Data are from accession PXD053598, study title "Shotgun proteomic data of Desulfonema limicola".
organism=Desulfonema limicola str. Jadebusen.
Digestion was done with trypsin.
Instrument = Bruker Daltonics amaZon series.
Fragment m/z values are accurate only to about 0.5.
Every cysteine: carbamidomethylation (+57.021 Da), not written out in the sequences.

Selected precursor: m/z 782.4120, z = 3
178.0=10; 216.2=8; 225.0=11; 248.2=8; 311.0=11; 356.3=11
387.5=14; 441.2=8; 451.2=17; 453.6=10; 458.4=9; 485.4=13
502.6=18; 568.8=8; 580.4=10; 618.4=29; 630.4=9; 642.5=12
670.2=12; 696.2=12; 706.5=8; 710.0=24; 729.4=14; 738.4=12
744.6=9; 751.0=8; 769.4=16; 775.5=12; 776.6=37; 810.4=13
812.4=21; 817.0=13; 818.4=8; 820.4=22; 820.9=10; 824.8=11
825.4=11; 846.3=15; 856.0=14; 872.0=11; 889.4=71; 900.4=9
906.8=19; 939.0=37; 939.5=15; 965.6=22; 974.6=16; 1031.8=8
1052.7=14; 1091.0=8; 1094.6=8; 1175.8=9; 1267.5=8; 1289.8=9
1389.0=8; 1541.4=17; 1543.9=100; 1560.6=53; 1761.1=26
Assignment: IELLVEDDVCKPEVATNTATK
Estimated confidence: very strong
Modifications: only the fixed ones; Formula: C100H169N25O37S; Share of listed intensity explained: 36%; Backbone bonds with an ion: 11 of 20; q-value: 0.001; Protein match: Amino acid ABC transporter, substrate-binding protein (dnl_54780, A0A975GIZ1); Protein positions: 75-95; Protein's organism: Desulfonema limicola
Explained peaks: b2-H2O 225.0; y2 248.2; b3 356.3; y11 3+ 387.5; a4 441.2; b4-H2O 451.2; y11 2+ 580.4; y7 or b12 2+ 706.5; y13 2+ 710.0; precursor-H2O 3+ 776.6; b7 812.4; b14 2+ 820.4; y15 2+ 824.8; b15 2+ 856.0; y16 2+ 889.4; b16 2+ 906.8; y17 2+ 939.0; b20-H2O 2+ 1091.0